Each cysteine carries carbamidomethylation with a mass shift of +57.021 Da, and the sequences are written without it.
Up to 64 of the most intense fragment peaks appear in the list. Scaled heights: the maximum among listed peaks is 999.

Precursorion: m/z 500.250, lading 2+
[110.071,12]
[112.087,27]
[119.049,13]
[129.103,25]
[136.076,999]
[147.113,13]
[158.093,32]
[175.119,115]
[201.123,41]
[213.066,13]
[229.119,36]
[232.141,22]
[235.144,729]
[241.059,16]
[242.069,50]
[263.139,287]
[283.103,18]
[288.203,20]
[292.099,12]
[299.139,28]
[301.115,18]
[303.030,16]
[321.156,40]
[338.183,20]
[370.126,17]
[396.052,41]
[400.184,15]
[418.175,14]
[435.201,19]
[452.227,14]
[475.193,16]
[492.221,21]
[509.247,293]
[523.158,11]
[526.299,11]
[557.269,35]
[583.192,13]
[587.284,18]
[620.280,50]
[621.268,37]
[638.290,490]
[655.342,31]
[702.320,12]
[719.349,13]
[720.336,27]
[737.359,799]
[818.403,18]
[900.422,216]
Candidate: VYVEGNYR
Conf.: almost certain
Calculated mass: 998.4821 Da
Backbone bonds with an ion: 7 of 7
Peak labels:
| m/z | ion |
|---|---|
| 112.087 | Imm-R-NH3 |
| 136.076 | Imm-Y |
| 158.093 | y1-NH3 |
| 175.119 | y1 |
| 201.123 | internal VE-CO |
| 229.119 | internal VE |
| 235.144 | a2 |
| 263.139 | b2 |
| 283.103 | internal EGN-H2O |
| 301.115 | internal EGN |
| 321.156 | y2-NH3 |
| 338.183 | y2 |
| 400.184 | internal VEGN |
| 435.201 | y3-NH3 |
| 452.227 | y3 |
| 492.221 | y4-NH3 |
| 509.247 | y4 |
| 620.280 | y5-H2O |
| 621.268 | y5-NH3 |
| 638.290 | y5 |
| 719.349 | y6-H2O |
| 720.336 | y6-NH3 |
| 737.359 | y6 |
| 900.422 | y7 |

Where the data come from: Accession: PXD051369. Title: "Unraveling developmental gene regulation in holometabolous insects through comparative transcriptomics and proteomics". The origin of the sample is Bombyx mori. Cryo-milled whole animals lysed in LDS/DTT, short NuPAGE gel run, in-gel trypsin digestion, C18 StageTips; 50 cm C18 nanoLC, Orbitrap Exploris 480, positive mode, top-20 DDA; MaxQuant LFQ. The sample: material: whole animal; time: egg, freshly laid (white); stage: egg. Cleaved with trypsin. The mass spectrometer used was Orbitrap Exploris 480, with HCD as the fragmentation method.